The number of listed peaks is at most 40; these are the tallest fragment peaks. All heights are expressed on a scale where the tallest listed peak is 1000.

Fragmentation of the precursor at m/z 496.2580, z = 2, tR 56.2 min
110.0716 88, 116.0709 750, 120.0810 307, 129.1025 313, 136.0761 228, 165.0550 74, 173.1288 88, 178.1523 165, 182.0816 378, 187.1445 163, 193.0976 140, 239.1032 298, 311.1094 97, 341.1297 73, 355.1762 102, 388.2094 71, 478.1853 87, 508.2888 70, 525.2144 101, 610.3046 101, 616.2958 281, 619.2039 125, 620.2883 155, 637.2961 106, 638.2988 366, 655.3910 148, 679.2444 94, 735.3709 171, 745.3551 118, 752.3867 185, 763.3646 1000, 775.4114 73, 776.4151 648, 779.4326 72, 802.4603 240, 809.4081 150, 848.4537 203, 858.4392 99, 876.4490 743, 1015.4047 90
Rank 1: KESDVGFIP (prob. 0.90)
Mods: none
Theoretical neutral mass: 990.5022 Da
Precursor mass error: -0.8 ppm
Matched intensity: 42%
Bonds covered: 3 of 8
Order not fixed by the main ion series: K1-G6
What each peak is:
116.0709	y(1)
120.0810	imm(F)
616.2958	b(6)
735.3709	a(7)
745.3551	b(7)-H2O
763.3646	b(7)
848.4537	a(8)
858.4392	b(8)-H2O
876.4490	b(8)

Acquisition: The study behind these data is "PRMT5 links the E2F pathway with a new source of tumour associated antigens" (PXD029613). Sample origin: Homo sapiens. Recorded for this sample: strain: HCT116; material: colon cancer cells. Peptides analyzed as is, no protease digest. The mass spectrometer was Orbitrap Fusion Lumos.